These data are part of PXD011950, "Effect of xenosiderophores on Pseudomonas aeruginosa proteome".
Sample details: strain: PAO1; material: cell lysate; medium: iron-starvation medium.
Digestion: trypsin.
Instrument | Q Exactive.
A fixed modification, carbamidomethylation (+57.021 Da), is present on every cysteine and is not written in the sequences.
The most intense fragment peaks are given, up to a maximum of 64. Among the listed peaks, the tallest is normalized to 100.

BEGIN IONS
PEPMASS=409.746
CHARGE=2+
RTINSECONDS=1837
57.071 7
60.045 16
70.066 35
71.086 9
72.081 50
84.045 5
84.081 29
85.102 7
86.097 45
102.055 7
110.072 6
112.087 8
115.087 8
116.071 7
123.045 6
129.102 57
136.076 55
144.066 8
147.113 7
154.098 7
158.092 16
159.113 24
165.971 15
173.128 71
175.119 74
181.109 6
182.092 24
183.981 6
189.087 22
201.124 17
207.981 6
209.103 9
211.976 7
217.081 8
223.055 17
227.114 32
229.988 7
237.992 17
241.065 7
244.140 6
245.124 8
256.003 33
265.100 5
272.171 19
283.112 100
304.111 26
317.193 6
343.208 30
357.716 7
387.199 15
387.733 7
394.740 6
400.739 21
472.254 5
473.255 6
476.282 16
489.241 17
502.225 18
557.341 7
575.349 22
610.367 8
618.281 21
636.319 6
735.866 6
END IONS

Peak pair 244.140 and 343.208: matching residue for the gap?
Delta = 99.068; match: valine (V) (residue mass 99.068).

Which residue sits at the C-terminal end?
That is arginine (R).

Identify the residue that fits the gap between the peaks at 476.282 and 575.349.
Here the gap is 99.067, a match for valine (V) with its residue mass of 99.068.

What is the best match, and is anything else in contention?
SRVTLSR (fairly confident)

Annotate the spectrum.
60.045: a_1 | 72.081: immonium V | 86.097: immonium L/I | 112.087: immonium R-NH3 | 158.092: y_1-NH3 | 175.119: y_1 | 227.114: b_2-NH3 | 244.140: b_2 | 245.124: y_2-NH3 | 343.208: b_3 | 357.716: y_6-NH3 2+ | 400.739: precursor-H2O 2+ | 476.282: y_4 | 557.341: b_5 | 575.349: y_5